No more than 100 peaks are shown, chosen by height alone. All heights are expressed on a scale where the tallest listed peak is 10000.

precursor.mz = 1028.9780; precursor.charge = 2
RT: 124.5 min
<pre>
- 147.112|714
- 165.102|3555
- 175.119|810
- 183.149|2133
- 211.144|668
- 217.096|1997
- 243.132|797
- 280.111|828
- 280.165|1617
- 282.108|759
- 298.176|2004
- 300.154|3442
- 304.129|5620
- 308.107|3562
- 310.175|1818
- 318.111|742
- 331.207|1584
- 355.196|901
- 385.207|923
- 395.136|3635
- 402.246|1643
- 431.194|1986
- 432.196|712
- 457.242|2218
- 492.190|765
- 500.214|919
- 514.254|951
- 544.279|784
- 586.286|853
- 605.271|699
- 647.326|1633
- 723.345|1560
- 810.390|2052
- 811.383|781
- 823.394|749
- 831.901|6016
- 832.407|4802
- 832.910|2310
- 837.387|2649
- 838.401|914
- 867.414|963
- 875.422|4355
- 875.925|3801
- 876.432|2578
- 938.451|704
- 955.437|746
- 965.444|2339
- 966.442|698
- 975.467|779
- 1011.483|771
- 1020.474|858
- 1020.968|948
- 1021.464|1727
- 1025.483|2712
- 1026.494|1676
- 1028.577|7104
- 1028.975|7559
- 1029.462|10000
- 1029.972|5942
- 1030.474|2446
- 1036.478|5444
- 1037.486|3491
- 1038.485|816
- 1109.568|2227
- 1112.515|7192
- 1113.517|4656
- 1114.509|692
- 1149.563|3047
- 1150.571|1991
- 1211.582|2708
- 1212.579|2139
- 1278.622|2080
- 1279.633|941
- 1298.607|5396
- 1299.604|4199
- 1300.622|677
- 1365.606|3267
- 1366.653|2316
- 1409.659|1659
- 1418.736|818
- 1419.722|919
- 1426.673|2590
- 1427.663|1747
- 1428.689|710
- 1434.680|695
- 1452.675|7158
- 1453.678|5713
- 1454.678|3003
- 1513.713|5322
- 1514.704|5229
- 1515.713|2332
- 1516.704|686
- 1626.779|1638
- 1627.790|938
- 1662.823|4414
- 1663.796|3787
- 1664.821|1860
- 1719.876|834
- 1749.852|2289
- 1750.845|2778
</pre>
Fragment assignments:
147.11: y1
310.18: y2
457.24: y3
586.29: y4
723.35: y5
837.39: y6
965.44: y7
1036.48: y8
1149.56: y9
1278.62: y10
1452.68: y12
1662.82: y14
831.90: y14^2
1749.85: y15
875.42: y15^2
955.44: y16^2
308.11: b2
395.14: b3
492.19: b4
605.27: b5
1021.46: b9
1434.68: y12-H2O
823.39: y14-NH3^2
280.11: a2
1020.47: parent-NH3^2
1028.98: parent^2
280.17: int SPI-H2O
298.18: int SPI
385.21: int SPIS
832.41: y14^2 13C
832.91: y14^2 13C2
875.93: y15^2 13C
876.43: y15^2 13C2
966.44: y7 13C
1020.97: parent-NH3^2 13C
1037.49: y8 13C
1038.49: y8 13C2
1150.57: y9 13C
1279.63: y10 13C
1453.68: y12 13C
1454.68: y12 13C2
1750.85: y15 13C
Suggested sequence: FC(cam)SPISSELAQNHEFYK 99%
Monoisotopic mass: 2055.9360 Da
Precursor error: +2.6 ppm
Backbone bonds with an ion: 15 of 16
Protein's organism: Homo sapiens
Precursor neutral mass: 2055.941 Da
Residues the ladder does not order: none
Probably co-isolated: LEGMLSQSVSSQYNMAGVR (2+, m/z 1028.99): y1 175.12, b2 243.13, b3 300.15, y3 331.21, y4 402.25, b4 431.19, b5 544.28, y6 647.33, y7 810.39, y8 938.45, y9 1025.48, y10 1112.52, y11 1211.58, y12 1298.61, y13 1426.67, y15 1626.78

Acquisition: Origin (species): Homo sapiens. The sample: strain: K562; treatment: none (nuclear proteome); extract: nuclear extract, FASP digest; method: label-free, SAX fractionation; fraction: SAX pH 6. Enzyme used for proteolysis: trypsin. For these spectra the fragmentation method was HCD.